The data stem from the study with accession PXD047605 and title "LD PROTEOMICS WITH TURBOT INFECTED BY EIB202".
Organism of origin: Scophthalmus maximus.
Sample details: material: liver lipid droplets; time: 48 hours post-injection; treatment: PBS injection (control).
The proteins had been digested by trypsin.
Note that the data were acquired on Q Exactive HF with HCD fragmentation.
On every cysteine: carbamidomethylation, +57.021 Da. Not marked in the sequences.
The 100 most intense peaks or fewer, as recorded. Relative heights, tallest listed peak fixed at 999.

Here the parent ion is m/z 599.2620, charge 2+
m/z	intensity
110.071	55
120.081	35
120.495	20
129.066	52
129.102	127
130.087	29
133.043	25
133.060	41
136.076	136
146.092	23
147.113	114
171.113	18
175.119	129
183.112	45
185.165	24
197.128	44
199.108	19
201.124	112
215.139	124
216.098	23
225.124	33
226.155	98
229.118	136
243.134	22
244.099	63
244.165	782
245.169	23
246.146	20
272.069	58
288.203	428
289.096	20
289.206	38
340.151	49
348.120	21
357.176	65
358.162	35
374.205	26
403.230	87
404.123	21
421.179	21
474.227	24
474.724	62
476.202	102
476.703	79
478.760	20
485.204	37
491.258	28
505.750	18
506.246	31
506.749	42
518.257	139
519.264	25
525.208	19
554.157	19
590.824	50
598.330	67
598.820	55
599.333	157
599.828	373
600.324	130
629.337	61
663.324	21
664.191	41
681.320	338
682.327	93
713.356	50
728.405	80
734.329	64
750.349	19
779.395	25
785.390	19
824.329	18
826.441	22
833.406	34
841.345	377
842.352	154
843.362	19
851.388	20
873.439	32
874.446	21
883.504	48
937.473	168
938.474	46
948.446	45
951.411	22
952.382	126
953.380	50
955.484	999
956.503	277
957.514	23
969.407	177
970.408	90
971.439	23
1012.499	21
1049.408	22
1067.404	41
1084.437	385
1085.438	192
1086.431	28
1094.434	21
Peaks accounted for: 175.119: y1 | 288.203: y2 | 403.230: y3 | 518.257: y4 | 681.320: y5 | 841.345: y6 | 421.179: y6^2 | 969.407: y7 | 485.204: y7^2 | 1084.437: y8 | 229.118: b2 | 357.176: b3 | 824.329: y6-17 | 952.382: y7-17 | 476.202: y7-18^2 | 1067.404: y8-17 | 340.151: b3-17 | 201.124: a2 | 404.123: internal DQC | 554.157: internal CYDD | 133.043: imm C(cam) | 136.076: imm Y | 289.206: y2 M+1 | 476.703: y7-18^2 M+1 | 519.264: y4 M+1 | 682.327: y5 M+1 | 842.352: y6 M+1 | 843.362: y6 M+2 | 953.380: y7-17 M+1 | 970.408: y7 M+1 | 1085.438: y8 M+1
First choice: IDQCYDDIR (almost certain)
Modified residues: only the fixed ones; Molecular formula: C49H76N14O19S; Mass error: -3.1 ppm; Order taken from the database: none